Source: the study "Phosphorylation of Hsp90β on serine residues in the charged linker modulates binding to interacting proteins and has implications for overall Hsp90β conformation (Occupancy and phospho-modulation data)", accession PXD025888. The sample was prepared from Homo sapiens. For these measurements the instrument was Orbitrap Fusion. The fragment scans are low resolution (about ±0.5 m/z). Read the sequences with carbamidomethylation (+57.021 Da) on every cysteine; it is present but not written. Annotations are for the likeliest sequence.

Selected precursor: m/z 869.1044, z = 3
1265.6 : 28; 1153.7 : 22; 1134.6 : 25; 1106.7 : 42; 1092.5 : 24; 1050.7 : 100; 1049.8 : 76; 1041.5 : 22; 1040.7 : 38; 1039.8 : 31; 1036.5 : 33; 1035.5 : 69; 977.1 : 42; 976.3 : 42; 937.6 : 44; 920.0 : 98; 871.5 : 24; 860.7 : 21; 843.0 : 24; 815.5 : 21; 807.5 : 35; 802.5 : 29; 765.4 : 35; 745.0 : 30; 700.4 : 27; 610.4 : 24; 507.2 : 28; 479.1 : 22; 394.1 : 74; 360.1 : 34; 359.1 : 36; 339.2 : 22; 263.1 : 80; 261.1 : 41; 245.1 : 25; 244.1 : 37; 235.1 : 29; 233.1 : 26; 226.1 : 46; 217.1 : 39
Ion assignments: none
Assignment: unidentified
Observed mass: 2604.291 Da